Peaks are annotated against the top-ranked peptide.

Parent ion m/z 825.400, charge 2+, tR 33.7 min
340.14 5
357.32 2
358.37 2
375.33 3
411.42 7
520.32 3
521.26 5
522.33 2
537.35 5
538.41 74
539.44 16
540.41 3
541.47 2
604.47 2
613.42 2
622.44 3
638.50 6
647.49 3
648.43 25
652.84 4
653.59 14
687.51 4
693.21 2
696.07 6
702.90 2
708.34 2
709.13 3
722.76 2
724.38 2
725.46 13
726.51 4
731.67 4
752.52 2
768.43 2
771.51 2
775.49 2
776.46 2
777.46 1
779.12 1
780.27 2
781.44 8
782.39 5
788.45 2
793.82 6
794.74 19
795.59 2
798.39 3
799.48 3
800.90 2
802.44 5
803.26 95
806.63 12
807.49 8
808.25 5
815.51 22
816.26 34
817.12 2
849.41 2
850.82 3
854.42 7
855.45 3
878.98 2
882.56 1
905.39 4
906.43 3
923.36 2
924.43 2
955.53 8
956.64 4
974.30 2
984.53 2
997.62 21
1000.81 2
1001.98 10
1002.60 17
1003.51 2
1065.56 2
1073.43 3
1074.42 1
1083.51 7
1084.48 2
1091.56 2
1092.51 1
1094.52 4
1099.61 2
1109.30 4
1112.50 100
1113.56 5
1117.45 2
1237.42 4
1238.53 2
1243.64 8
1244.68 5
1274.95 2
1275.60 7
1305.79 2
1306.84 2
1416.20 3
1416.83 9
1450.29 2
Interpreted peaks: y3-NH3+ (358.37) | y3+ (375.33) | y4-H2O+ (520.32) | y4+ (538.41) | y4+ iso1 (539.44) | b6+ (648.43) | y5+ (653.59) | precursor-H2O++ (816.26) | b9+ (997.62) | y8+ (1002.60) | y8+ iso1 (1003.51) | b10-H2O+ (1094.52) | b10+ (1112.50) | b10+ iso1 (1113.56) | y9+ (1117.45) | b11+ (1275.60) | y12+ (1416.83)
Sequence: AR[Label:13C(6)]PTTDSFDDYPPR[Label:13C(6)]
ID confidence: near certain, 98%
PTMs: a heavy SILAC label on R2 and a heavy SILAC label on R14
Monoisotopic mass: 1648.7884 Da
Cleavages seen: 6 of 13
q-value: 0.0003
Source protein: Eukaryotic translation initiation factor 4B (Eif4b, Q8BGD9)
Position in protein: 201-214
Neutral mass: 1648.785 Da
Stretches of unproven order: A1-R2, P3-T5, S7-D9, P12-R14

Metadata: The sample originates from Mus musculus. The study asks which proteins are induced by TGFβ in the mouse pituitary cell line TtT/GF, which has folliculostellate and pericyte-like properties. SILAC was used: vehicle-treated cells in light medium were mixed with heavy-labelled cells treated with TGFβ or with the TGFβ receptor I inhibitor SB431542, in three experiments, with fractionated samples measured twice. Conditions of this sample: strain: TtT/GF; material: cultured cells; silac mix: vehicle (light) and SB431542 TGFβ receptor I inhibitor (heavy); fraction: fraction 4. Proteolysis was carried out with trypsin. The instrument in this experiment was LTQ Orbitrap. Fragments were measured at unit resolution, so match them within 0.5 m/z.